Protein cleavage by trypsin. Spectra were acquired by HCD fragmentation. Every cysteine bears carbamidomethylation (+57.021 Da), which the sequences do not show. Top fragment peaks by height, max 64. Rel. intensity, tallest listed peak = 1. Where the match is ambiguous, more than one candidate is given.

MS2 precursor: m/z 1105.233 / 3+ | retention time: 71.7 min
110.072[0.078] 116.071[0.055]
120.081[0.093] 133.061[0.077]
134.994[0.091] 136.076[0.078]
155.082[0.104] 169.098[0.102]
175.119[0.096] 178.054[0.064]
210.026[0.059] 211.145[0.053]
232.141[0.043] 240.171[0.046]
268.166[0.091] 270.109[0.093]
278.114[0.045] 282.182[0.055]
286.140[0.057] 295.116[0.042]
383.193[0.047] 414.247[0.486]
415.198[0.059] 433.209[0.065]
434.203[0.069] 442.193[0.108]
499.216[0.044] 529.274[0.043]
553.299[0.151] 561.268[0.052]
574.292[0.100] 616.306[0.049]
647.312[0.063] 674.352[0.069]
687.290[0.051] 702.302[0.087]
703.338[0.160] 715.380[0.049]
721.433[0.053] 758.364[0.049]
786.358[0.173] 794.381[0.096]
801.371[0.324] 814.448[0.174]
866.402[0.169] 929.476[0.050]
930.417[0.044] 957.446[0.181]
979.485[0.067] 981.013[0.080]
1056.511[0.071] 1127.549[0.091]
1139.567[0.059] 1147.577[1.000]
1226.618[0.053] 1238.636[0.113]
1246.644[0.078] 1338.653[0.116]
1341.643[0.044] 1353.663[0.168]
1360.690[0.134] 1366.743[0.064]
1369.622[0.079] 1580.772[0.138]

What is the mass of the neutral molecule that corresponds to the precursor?
Mass (neutral) 3312.677 Da, computed as (m/z − 1.00728) × 3.

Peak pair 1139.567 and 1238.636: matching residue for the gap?
Measured gap 99.069 versus residue mass 99.068: a match to valine (V).

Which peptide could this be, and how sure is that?
(+43.01)-NHPFYVPLGAVDPGLLGYNVPALYSSDPAAR (0.99)

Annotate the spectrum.
175.119 y1; 414.247 y4; 529.274 y5; 616.306 y6; 703.338 y7; 866.402 y8; 979.485 y9; 1147.577 y11; 574.292 y11 2+; 1246.644 y12; 1360.690 y13; 1580.772 y15; 981.013 y19 2+; 295.116 b2; 702.302 b5; 801.371 b6; 1139.567 b10; 1238.636 b11; 1353.663 b12; 155.082 int(PG); 169.098 int(PA); 211.145 int(PL); 268.166 int(PLG); 270.109 int(DPG); 278.114 int(YN); 282.182 int(PAL); 286.140 int(AVD); 383.193 int(AVDP); 434.203 int(GYNV); 553.299 int(PLGAVD); 110.072 imm H; 120.081 imm F; 136.076 imm Y

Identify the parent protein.
Atrophin-1 (ATN1, P54259), residues 901 to 931.

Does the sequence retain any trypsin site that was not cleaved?
No.